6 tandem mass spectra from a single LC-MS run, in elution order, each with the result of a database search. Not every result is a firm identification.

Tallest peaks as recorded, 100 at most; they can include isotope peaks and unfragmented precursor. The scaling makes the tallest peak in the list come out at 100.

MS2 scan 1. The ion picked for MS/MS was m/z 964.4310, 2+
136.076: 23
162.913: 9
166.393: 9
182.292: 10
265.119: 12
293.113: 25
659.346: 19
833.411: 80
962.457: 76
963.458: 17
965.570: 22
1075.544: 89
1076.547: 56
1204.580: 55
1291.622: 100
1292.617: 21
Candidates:
#1 YEESQSELESSQK[Formyl]EAR 0.40
Peak identities:
m/z 136.076: Imm-Y
m/z 265.119: a2+
m/z 293.113: b2+
m/z 659.346: y5+
m/z 833.411: y7+
m/z 962.457: y8+
m/z 963.458: y8+ 13C
m/z 1075.544: y9+
m/z 1076.547: y9+ 13C
m/z 1204.580: y10+
m/z 1291.622: y11+
m/z 1292.617: y11+ 13C

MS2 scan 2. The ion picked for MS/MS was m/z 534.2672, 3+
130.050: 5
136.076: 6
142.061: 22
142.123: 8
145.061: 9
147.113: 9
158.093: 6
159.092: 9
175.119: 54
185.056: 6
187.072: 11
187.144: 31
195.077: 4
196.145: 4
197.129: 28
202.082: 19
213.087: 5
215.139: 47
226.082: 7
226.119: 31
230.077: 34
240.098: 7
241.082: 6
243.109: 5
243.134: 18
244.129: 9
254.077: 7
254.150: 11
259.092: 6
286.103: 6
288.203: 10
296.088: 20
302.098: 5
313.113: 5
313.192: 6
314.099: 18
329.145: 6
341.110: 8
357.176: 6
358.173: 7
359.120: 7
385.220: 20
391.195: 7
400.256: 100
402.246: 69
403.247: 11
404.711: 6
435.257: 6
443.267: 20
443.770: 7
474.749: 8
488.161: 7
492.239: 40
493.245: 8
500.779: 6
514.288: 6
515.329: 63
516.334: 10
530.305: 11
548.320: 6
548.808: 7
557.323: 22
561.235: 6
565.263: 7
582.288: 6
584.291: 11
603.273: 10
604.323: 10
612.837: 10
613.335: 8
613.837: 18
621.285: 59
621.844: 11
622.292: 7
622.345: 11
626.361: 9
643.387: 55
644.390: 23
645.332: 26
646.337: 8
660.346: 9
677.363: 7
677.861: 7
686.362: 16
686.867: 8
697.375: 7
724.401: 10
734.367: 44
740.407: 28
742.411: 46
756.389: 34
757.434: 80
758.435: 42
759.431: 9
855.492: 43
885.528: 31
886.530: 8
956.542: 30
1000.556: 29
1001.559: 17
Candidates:
#1 [Carbamidomethyl]-DGEEIDKNQINIR 0.70
Peak identities:
m/z 145.061: a1+
m/z 158.093: y1-NH3+
m/z 175.119: y1+
m/z 202.082: a2+
m/z 230.077: b2+
m/z 288.203: y2+
m/z 341.110: b3-H2O+
m/z 358.173: int(DKN)
m/z 359.120: b3+
m/z 385.220: y3-NH3+
m/z 402.246: y3+
m/z 403.247: y3+ 13C
m/z 443.267: y7++
m/z 443.770: y7++ 13C
m/z 488.161: b4+
m/z 500.779: y8++
m/z 515.329: y4+
m/z 516.334: y4+ 13C
m/z 548.320: y9-H2O++
m/z 548.808: y9-NH3++
m/z 557.323: y9++
m/z 612.837: y10-H2O++
m/z 613.335: y10-H2O++ 13C
m/z 621.844: y10++
m/z 622.345: y10++ 13C
m/z 626.361: y5-NH3+
m/z 643.387: y5+
m/z 644.390: y5+ 13C
m/z 677.363: y11-H2O++
m/z 677.861: y11-H2O++ 13C
m/z 686.362: y11++
m/z 686.867: y11++ 13C
m/z 740.407: y6-NH3+
m/z 757.434: y6+
m/z 758.435: y6+ 13C
m/z 759.431: y6+ 13C2
m/z 885.528: y7+
m/z 886.530: y7+ 13C
m/z 1000.556: y8+
m/z 1001.559: y8+ 13C

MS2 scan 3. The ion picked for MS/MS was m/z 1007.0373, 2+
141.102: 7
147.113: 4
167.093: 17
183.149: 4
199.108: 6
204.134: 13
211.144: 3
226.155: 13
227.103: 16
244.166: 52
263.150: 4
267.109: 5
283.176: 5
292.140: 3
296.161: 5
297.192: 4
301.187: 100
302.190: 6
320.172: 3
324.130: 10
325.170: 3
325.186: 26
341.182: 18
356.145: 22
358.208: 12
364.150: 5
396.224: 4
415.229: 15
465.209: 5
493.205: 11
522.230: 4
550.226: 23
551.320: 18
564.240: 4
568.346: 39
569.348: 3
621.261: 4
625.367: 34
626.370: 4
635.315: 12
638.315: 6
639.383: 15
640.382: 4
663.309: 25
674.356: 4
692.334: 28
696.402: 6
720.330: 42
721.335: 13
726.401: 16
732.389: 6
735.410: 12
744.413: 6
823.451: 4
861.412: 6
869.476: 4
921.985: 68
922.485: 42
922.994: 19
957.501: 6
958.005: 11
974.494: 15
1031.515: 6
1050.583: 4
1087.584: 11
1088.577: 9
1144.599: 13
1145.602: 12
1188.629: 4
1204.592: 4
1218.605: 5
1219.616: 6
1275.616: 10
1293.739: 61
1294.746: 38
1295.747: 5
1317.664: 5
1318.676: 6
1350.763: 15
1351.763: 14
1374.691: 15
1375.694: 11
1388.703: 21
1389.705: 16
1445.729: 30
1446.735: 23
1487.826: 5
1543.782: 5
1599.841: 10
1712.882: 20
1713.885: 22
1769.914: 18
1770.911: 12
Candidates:
#1 VAPEEH[Carbamidomethyl]PTLLTEAPLNPK 0.65
#2 VAPEEHPTLLTE[Carbamidomethyl]APLNPK 0.10
Peak identities (top candidate):
m/z 147.113: y1+
m/z 183.149: int(PL-CO)
m/z 199.108: int(PT)
m/z 211.144: int(PL)
m/z 226.155: y2-H2O+
m/z 227.103: int(PE)
m/z 244.166: y2+
m/z 292.140: int(H[Carbamidomethyl]P)
m/z 324.130: int(EH[Carbamidomethyl])
m/z 325.186: int(PLN)
m/z 341.182: y3-NH3+
m/z 356.145: int(PEE)
m/z 358.208: y3+
m/z 396.224: int(APLN)
m/z 522.230: int(EH[Carbamidomethyl]PT)
m/z 550.226: int(PEEH[Carbamidomethyl])
m/z 551.320: y5-NH3+
m/z 568.346: y5+
m/z 569.348: y5+ 13C
m/z 639.383: y6+
m/z 640.382: y6+ 13C
m/z 692.334: a6+
m/z 720.330: b6+
m/z 721.335: b6+ 13C
m/z 735.410: y13-H2O++
m/z 744.413: y13++
m/z 869.476: y8+
m/z 921.985: y16++
m/z 922.485: y16++ 13C
m/z 922.994: y16++ 13C2
m/z 957.501: y17++
m/z 958.005: y17++ 13C
m/z 1031.515: b9+
m/z 1144.599: b10+
m/z 1145.602: b10+ 13C
m/z 1293.739: y12+
m/z 1294.746: y12+ 13C
m/z 1295.747: y12+ 13C2
m/z 1374.691: b12+
m/z 1375.694: b12+ 13C
m/z 1445.729: b13+
m/z 1446.735: b13+ 13C
m/z 1487.826: y13+
m/z 1599.841: y14-NH3+
m/z 1769.914: b16+
m/z 1770.911: b16+ 13C

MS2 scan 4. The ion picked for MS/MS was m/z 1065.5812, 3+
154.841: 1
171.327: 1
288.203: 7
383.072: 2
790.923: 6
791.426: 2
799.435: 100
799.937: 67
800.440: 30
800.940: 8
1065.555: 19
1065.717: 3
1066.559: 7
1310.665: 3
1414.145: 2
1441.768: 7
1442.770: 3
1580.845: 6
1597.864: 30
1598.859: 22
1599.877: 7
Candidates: no peptide assigned

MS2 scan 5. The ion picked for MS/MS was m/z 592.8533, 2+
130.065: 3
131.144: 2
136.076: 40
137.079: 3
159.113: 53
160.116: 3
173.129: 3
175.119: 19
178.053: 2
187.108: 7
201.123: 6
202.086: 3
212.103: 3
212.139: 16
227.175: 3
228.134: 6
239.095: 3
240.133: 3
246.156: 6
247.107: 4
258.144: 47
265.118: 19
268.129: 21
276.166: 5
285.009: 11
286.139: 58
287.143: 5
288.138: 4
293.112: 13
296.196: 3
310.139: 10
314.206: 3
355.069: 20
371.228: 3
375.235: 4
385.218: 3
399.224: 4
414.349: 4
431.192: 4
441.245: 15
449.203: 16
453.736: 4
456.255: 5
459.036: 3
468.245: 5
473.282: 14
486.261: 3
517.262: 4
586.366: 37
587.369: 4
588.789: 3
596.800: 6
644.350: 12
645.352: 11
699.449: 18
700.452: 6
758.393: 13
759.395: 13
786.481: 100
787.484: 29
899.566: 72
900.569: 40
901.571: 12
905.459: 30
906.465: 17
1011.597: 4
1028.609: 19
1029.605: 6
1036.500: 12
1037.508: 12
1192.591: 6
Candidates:
#1 K[Formyl]EISILNIAR 0.85
Mass error: -0.4 ppm
Peak identities:
m/z 173.129: int(IS-CO)
m/z 175.119: y1+
m/z 201.123: int(IS)
m/z 227.175: int(IL)
m/z 228.134: int(LN)
m/z 246.156: y2+
m/z 258.144: a2+
m/z 268.129: b2-H2O+
m/z 286.139: b2+
m/z 287.143: b2+ 13C
m/z 296.196: int(ISI-H2O)
m/z 314.206: int(ISI)
m/z 371.228: a3+
m/z 399.224: b3+
m/z 456.255: y4-NH3+
m/z 468.245: b4-H2O+
m/z 473.282: y4+
m/z 586.366: y5+
m/z 587.369: y5+ 13C
m/z 699.449: y6+
m/z 700.452: y6+ 13C
m/z 786.481: y7+
m/z 787.484: y7+ 13C
m/z 899.566: y8+
m/z 900.569: y8+ 13C
m/z 901.571: y8+ 13C2
m/z 1028.609: y9+
m/z 1029.605: y9+ 13C

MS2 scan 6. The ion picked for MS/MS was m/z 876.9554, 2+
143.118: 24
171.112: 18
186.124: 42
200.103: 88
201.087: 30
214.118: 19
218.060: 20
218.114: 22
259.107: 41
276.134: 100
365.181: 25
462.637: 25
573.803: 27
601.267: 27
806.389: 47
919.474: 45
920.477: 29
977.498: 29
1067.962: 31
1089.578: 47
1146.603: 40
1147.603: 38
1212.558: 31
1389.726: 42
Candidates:
#1 NVNAGGHK[Formyl]LGLGLEFQA 0.35
Peak identities:
m/z 143.118: int(LG-CO)
m/z 171.112: int(LG)
m/z 186.124: a2+
m/z 200.103: y2-H2O+
m/z 201.087: y2-NH3+
m/z 214.118: b2+
m/z 218.114: y2+
m/z 276.134: int(FQ)
m/z 365.181: y3+
m/z 573.803: b12++
m/z 806.389: b8+
m/z 919.474: b9+
m/z 920.477: b9+ 13C
m/z 1089.578: b11+
m/z 1146.603: b12+
m/z 1147.603: b12+ 13C

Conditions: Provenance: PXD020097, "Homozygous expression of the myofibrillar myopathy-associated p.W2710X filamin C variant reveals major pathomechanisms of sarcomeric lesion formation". Species of origin: Mus musculus. Recorded for this sample: material: soleus muscle fiber sarcoplasm, laser-microdissected; extract: tryptic digest. The proteins underwent trypsin digestion. MS/MS acquired on Q Exactive.